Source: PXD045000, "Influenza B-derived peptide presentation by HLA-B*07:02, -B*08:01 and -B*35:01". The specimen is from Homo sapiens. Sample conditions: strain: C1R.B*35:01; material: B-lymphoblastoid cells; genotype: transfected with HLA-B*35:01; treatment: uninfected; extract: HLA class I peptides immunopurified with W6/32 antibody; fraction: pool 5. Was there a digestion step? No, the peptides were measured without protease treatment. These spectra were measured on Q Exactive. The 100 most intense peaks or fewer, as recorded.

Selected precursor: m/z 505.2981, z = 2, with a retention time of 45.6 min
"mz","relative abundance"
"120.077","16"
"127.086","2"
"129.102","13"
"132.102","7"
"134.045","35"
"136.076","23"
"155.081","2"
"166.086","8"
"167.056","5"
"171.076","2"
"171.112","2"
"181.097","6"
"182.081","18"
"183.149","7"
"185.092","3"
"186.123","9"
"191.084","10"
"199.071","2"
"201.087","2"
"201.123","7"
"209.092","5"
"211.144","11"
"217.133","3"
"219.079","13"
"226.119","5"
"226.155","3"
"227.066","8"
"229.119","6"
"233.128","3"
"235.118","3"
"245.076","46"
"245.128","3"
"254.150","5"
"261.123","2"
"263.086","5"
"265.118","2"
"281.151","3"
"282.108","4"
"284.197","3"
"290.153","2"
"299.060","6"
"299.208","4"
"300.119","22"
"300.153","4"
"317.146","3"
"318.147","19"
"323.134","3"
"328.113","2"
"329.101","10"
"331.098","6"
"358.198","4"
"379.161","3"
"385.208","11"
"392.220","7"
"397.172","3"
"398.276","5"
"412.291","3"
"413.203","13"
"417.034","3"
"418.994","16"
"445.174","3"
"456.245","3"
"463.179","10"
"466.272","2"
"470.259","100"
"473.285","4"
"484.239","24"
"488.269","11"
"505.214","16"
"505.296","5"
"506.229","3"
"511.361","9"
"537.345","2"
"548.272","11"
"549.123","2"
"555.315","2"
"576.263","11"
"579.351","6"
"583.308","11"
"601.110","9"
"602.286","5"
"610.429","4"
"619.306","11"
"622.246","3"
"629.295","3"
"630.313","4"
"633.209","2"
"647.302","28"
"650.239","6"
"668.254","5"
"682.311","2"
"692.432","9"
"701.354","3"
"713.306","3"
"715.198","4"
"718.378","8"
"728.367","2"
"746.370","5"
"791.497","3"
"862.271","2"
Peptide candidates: {"M[+15.9949]AVLLGKVY": "90%"}
Molecular formula: C47H80N10O12S
Theoretical neutral mass: 1008.5678 Da
Precursor mass error: +13.7 ppm
Matched intensity: 15%
Bond coverage: 6 of 8
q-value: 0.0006
Measured neutral mass: 1008.582 Da
Stretches of unproven order: M1-A2, G6-K7
Assignments: imm(Y) 136.076, b2-CH4SO 155.081, y1 182.081, a2 191.084, b2 219.079, b3-CH4SO 254.150, y2 281.151, a3 290.153, b3 318.147, y3-NH3 392.220, y4 466.272, y5 579.351, y6 692.432, y7 791.497